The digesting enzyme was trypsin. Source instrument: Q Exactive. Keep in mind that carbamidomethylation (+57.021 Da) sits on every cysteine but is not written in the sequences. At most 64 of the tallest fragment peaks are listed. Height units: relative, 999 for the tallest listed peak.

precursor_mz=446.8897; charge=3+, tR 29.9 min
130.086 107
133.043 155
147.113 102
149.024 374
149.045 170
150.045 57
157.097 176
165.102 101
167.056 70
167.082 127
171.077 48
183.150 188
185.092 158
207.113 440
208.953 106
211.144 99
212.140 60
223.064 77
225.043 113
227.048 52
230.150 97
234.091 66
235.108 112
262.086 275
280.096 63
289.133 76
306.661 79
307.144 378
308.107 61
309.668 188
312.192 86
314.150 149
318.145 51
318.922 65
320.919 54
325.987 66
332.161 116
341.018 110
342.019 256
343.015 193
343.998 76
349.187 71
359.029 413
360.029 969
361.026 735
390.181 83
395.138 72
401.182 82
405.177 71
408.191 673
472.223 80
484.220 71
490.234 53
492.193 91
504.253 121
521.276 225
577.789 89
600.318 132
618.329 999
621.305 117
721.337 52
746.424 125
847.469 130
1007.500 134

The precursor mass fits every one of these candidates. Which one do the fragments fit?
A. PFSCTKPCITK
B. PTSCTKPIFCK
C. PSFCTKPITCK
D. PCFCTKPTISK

(C)
The number of matched b and y ions is 12 for A, 3 for B, 16 for C and 2 for D.

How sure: very strong, 99%
Assignments: 130.086 = y1-NH3, 133.043 = imm. C(cam), 147.113 = y1, 157.097 = a2, 167.082 = b2-H2O, 183.150 = int. PI-CO, 185.092 = b2, 207.113 = int. SF-CO, 211.144 = int. PI, 212.140 = int. TK-H2O, 230.150 = int. TK, 234.091 = int. CT-CO, 235.108 = int. SF, 262.086 = int. CT, 289.133 = y2-H2O, 307.144 = y2, 308.107 = int. FC, 309.668 = y5(2+), 312.192 = int. PIT, 314.150 = b3-H2O, 332.161 = b3, 390.181 = y3-H2O, 395.138 = int. SFC, 401.182 = b7-NH3(2+), 408.191 = y3, 472.223 = int. PITC, 492.193 = b4, 504.253 = y8(2+), 521.276 = y4, 577.789 = y9(2+), 600.318 = y5-H2O, 618.329 = y5, 621.305 = y10(2+), 721.337 = b6, 746.424 = y6, 847.469 = y7, 1007.500 = y8